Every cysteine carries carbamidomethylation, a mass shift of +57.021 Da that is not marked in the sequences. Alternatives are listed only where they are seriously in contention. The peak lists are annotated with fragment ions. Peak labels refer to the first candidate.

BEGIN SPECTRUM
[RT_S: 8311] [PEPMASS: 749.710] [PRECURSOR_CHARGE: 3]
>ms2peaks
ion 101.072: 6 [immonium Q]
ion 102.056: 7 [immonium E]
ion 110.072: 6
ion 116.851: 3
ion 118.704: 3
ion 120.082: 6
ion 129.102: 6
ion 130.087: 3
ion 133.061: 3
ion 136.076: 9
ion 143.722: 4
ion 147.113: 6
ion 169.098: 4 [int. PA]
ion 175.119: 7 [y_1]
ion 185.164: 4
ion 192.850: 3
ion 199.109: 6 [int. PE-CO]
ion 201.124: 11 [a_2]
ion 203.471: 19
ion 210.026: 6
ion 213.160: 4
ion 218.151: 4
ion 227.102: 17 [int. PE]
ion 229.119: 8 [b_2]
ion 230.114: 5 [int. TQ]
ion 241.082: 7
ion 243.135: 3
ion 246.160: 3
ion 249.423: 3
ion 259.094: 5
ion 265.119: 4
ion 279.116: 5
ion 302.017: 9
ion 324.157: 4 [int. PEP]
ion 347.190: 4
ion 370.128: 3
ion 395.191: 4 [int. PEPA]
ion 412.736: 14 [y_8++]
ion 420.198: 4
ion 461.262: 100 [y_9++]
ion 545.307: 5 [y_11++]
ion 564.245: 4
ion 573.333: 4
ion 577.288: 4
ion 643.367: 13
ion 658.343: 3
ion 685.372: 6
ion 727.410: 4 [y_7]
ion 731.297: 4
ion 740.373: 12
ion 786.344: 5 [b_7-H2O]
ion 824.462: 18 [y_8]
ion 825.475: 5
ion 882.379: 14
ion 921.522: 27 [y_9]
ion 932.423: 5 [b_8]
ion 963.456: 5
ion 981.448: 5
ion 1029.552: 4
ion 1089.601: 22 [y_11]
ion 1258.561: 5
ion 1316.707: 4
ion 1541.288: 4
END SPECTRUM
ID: DITQCSVQPEPAPPSASPLPR (prob. 0.90)
Theoretical neutral mass: 2246.1001 Da | Explained intensity: 54% | Measured neutral mass: 2246.108 Da | Order not fixed by the main ion series: D1-I2, T3-Q8, P9-E10, P11-A12, S15-P20

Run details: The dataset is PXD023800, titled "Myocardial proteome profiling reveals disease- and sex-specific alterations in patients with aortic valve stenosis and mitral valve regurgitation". Species sampled: Homo sapiens. SDS lysis, bead homogenisation, SP3 clean-up, trypsin/LysC digestion, StageTips; pooled peptide reference; nanoLC C18 200-min gradient; Q Exactive HF-X Top20 DDA (reference) or Orbitrap Fusion (individual samples); label-free. Sample details: run type: pooled QC; method: Q Exactive HF-X, label-free data-dependent acquisition, unfractionated. The digestion used trypsin. Method used for fragmentation: HCD.